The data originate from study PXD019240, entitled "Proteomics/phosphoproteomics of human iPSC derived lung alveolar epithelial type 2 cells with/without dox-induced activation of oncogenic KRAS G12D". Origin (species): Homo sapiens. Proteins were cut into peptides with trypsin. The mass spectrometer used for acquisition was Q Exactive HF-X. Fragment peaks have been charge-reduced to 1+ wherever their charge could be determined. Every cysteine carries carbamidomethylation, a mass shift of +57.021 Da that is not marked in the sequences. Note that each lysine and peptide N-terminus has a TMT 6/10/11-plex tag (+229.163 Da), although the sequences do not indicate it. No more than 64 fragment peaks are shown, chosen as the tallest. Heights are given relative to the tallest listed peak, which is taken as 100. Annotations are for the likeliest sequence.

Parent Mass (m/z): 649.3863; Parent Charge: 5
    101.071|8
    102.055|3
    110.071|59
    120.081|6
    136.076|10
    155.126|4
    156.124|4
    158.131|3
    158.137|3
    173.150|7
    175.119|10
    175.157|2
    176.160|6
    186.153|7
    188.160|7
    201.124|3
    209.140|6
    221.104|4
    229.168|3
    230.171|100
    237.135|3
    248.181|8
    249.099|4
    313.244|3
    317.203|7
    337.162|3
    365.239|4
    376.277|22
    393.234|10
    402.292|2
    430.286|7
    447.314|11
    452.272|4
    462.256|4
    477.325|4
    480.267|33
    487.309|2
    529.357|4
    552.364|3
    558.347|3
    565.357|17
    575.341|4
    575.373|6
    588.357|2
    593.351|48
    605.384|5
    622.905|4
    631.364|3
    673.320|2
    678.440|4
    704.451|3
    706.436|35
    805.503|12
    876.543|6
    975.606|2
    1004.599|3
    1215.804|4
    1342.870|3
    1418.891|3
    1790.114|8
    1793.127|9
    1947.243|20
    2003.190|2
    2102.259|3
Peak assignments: 101.071: Q immonium; 102.055: E immonium; 110.071: H immonium; 136.076: Y immonium; 201.124: internal SL; 209.140: internal HV-CO; 230.171: cleaved tag; 237.135: internal HV; 337.162: internal AQH; 365.239: a1; 376.277: y1; 393.234: b1; 430.286: y2-NH3; 447.314: y2; 452.272: a2; 462.256: b2-H2O; 480.267: b2; 487.309: internal EK; 558.347: y3-NH3; 565.357: a3; 575.341: b3-H2O; 575.373: y3; 593.351: b3; 678.440: a4; 706.436: b4; 805.503: b5; 876.543: b6; 1004.599: b7; 2003.190: y12; 2102.259: y13
Plausible peptides:
1. YSLIVAQHVEKEGGKNNIQAK (99%)
Chemical formula: C134[13C]16H248N34[15N]4O40
Mass error: -0.2 ppm
Bond coverage: 12 of 20
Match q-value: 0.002
Protein: Golgin subfamily A member 4 (GOLGA4, Q13439)
Species: Homo sapiens
Order taken from the database: E10-I18